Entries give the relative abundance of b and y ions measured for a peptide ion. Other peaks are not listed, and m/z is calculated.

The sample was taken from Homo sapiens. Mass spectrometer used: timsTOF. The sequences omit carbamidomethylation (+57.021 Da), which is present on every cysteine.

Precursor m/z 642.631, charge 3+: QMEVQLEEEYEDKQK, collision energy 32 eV
389.149 64% b3
518.293 82% y4
534.746 39% y8(2+)
599.267 38% y9(2+)
647.336 60% y5
655.809 100% y10(2+)
719.838 86% y11(2+)
810.399 39% y6
833.894 92% y13(2+)
858.403 21% b7
899.414 71% y14(2+)
939.442 31% y7
987.445 23% b8
1068.484 25% y8
1197.527 34% y9

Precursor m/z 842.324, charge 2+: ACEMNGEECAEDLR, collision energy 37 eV
232.075 44% b2
288.203 100% y2
361.118 48% b3
403.230 79% y3
492.158 64% b4
532.273 30% y4
603.310 57% y5
606.201 41% b5
663.223 36% b6
763.340 79% y6
792.265 47% b7
892.383 23% y7
921.308 78% b8
1021.425 23% y8
1078.447 72% y9
1081.338 73% b9
1152.375 23% b10
1192.490 59% y10
1281.418 20% b11
1323.530 34% y11
1452.573 20% y12
1509.529 43% b13

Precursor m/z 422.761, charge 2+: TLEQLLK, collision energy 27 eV
215.139 31% b2
260.197 23% y2
344.182 15% b3
472.240 40% b4
501.340 66% y4
585.324 24% b5
630.382 100% y5

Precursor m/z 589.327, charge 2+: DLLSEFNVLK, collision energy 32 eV
229.118 41% b2
260.197 58% y2
342.202 61% b3
429.234 54% b4
473.308 28% y4
620.377 39% y5
705.345 27% b6
749.419 30% y6
836.451 100% y7
949.535 33% y8

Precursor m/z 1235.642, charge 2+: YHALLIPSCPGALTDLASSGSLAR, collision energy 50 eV
372.167 58% b3
446.272 47% y4
598.335 90% b5
711.419 100% b6
861.479 87% y9

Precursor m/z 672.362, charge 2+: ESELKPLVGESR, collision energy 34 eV
262.151 38% y2
346.124 25% b3
448.215 16% y4
459.209 26% b4
547.283 26% y5
587.304 32% b5
660.367 39% y6
684.356 17% b6
757.420 100% y7
885.515 31% y8
896.509 14% b8
998.599 12% y9
1082.573 28% b10
1127.642 11% y10

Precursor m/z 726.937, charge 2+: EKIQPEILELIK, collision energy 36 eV
258.145 82% b2
371.229 49% b3
373.281 63% y3
499.287 100% b4
502.324 56% y4
596.340 43% b5
615.408 70% y5
725.383 46% b6
728.492 38% y6
838.467 25% b7
857.534 46% y7
954.587 64% y8
1080.594 28% b9
1082.646 41% y9
1193.678 18% b10
1195.730 49% y10
1306.762 32% b11

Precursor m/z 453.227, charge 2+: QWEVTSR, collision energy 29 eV
262.151 9% y2
315.145 17% b2
363.199 49% y3
444.188 12% b3
462.267 56% y4
591.310 100% y5
731.336 11% b6
777.389 23% y6

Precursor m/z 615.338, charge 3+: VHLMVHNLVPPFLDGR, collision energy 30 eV
232.140 30% y2
237.135 50% b2
350.219 46% b3
401.216 76% y7(2+)
416.218 45% b7(2+)
460.251 29% y4
472.760 100% b8(2+)
481.259 61% b4
522.295 46% b9(2+)
580.328 16% b5
607.320 53% y5
704.373 45% y6
717.386 25% b6
747.898 21% y13(2+)
749.424 31% b13(2+)
801.425 67% y7
804.440 30% y14(2+)
900.494 15% y8
944.513 31% b8
1013.578 21% y9
1043.582 50% b9

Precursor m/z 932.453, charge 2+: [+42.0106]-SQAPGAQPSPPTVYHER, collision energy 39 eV
258.108 80% b2
304.162 68% y2
441.220 100% y3
554.257 48% b6
604.284 57% y4
682.315 54% b7
804.400 91% y6
901.453 80% y7
998.505 76% y8
1182.590 50% y10
1438.707 22% y13
1535.760 61% y14

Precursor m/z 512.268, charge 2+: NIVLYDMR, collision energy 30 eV
228.134 23% b2
306.159 21% y2
327.203 11% b3
421.186 33% y3
584.250 28% y4
697.334 36% y5
796.402 100% y6
909.486 6% y7

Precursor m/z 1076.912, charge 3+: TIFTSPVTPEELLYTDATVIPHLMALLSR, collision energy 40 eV
488.319 100% y4
550.287 55% b5
746.408 49% b7
803.481 28% y7
944.509 23% b9
957.529 45% y17(2+)
1037.592 19% y9
1078.593 77% y19(2+)
1191.641 43% y21(2+)
1242.164 45% y22(2+)
1340.225 48% y24(2+)
1383.741 33% y25(2+)
1434.265 38% y26(2+)
1507.799 33% y27(2+)

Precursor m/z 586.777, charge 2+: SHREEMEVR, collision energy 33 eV
274.187 82% y2
534.270 69% y4
639.284 69% b5
770.325 40% b6
792.356 20% y6
899.368 100% b7
998.436 66% b8